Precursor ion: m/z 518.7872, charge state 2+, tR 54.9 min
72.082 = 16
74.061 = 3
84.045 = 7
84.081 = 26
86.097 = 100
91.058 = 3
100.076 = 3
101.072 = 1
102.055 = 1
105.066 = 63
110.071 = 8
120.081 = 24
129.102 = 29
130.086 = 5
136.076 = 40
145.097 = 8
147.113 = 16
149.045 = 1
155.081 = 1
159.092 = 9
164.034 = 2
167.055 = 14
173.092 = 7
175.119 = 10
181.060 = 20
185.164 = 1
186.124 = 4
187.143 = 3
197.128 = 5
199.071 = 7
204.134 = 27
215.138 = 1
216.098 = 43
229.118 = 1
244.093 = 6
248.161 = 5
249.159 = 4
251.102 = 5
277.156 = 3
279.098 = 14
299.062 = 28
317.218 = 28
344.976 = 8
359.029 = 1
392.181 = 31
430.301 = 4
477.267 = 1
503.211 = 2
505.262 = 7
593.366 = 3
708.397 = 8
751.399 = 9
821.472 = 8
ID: SQIDYILGK
Match confidence: 99%
Theoretical neutral mass: 1035.5601 Da | Matched intensity: 62% | Backbone bonds with an ion: 7 of 8 | Neutral mass: 1035.560 Da | Residues whose order the peaks leave open: S1-Q2
What each peak is: {"y1": 147.113, "y2": 204.134, "y3": 317.218, "y4": 430.301, "y5": 593.366, "y6": 708.397, "y7": 821.472, "b2": 216.098, "y1-H2O": 129.102, "y1-NH3": 130.086, "y2-H2O": 186.124, "b2-NH3": 199.071, "int(ID)": 229.118, "int(YI-CO)": 249.159, "int(DY-CO)": 251.102, "int(YI)": 277.156, "int(DY)": 279.098, "int(IDY)": 392.181, "int(IDYI)": 505.262, "imm. Q-NH3": 84.045, "imm. K-NH3": 84.081, "imm. L/I": 86.097, "imm. Q": 101.072, "imm. Y": 136.076}

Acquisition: Species sampled: Arabidopsis thaliana. Sample conditions: strain: Col-0; material: roots; treatment: naphthyl acetic acid; dose: 5 µM; time: 3 days after treatment (17 days growth); medium: 0.3x Murashige and Skoog, 1% sucrose, liquid; extract: anti-GFP co-immunoprecipitation of crosslinked microsomes. Digestion protease: trypsin. The data come from Q Exactive.